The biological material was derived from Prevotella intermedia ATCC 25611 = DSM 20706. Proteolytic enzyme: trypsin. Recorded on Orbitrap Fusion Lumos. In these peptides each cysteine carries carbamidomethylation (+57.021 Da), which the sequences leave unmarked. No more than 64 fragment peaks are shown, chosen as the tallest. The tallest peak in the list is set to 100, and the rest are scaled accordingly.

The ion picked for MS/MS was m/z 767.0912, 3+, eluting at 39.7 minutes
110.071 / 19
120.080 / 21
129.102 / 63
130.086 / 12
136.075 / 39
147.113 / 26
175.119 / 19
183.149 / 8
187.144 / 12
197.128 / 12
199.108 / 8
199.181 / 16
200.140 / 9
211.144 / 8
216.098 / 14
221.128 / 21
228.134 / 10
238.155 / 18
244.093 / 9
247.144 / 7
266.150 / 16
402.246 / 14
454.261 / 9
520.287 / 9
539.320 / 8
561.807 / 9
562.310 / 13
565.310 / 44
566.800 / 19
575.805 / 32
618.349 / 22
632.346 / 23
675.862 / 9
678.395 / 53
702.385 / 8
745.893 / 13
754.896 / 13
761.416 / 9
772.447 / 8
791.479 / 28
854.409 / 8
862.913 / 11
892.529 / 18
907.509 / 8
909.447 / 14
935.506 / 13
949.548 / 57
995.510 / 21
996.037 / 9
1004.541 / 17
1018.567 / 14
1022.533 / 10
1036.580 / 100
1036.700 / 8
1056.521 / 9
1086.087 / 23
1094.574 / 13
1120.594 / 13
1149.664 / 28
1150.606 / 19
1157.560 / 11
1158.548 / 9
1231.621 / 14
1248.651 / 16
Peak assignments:
ion	m/z
y1 +R	175.12
y3 +IN	402.25
y4 +Y	565.31
y5 +L	678.40
y6 +I	791.48
y7 +T	892.53
y8 +G	949.55
y9 +S	1036.58
y10 +L	1149.66
y18++	1086.09
b4	562.31
b6 +PL	772.45
b7 +Y	935.51
b8 +S	1022.53
b9 +Q	1150.61
b9++	575.81
b10++ +L	632.35
b11++ +S	675.86
b13++ +GT	754.90
y9-H2O	1018.57
y17-NH3++	996.04
b9-H2O++	566.80
b13-H2O++	745.89
p-NH3+++	761.42
internal PL-CO	183.15
internal IN-CO	200.14
internal PL	211.14
internal SQ	216.10
internal IN	228.13
internal PLYSQL	702.39
immonium Y	136.08
Candidate peptides:
* KYNRPLYSQLSGTILYINR [very high]
PTMs: none
Theoretical neutral mass: 2298.2485 Da
Share of listed intensity explained: 58%
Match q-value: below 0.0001
Residues the ladder does not order: Y2-R4, P5-L6, I17-N18